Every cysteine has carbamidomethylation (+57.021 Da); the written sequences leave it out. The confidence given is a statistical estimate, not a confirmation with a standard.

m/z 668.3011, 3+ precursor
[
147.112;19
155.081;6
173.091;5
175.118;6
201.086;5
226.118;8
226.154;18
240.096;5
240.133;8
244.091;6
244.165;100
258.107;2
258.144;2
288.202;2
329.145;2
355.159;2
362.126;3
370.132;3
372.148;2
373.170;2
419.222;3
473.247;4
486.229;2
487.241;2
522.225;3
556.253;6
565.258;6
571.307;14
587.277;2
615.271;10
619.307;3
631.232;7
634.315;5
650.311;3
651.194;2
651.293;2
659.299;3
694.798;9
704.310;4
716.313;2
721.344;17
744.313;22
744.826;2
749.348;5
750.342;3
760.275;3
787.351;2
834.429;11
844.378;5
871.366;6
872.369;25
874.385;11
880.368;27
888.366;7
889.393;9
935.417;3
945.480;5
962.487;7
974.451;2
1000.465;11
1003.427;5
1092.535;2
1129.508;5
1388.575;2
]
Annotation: 244.165 (y2+), 880.368 (b17++), 872.369 (b7+), 744.313 (b6+), 147.112 (y1+), 226.154 (y2-H2O+), 1000.465 (b8+), 874.385 (y10+), 615.271 (b5+), 694.798 (b12++), 240.133 (int(KE-H2O)), 556.253 (b9-H2O++), 565.258 (b9++), 871.366 (b17-H2O++), 244.091 (int(DGA)), 1003.427 (y11+), 844.378 (a7+), 1129.508 (b9+), 240.096 (int(EQ-H2O)), 587.277 (a5+), 716.313 (a6+), 258.107 (int(EQ)), 258.144 (int(KE)), 787.351 (y9+), 1388.575 (b12+), 486.229 (b4+)
Plausible peptides:
1. AREEEEQKESGDGAAGDPK | very strong, 99%
Formula: C79H127N25O36
Theoretical neutral mass: 2001.8876 Da
Error: -3.0 ppm
Matched intensity: 64%
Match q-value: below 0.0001
Protein's organism: Macaca mulatta
Measured neutral mass: 2001.881 Da

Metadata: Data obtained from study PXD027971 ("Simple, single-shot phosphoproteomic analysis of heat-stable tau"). Species listed for the study: Macaca mulatta and Rattus norvegicus. Recorded for this sample: material: dorsolateral prefrontal cortex; time: 19.5 years of age; age group: aged, low tau phosphorylation; extract: heat-stable fraction, total lysate (unenriched). Digestion of the proteins employed trypsin. What were the spectra measured on? Q Exactive.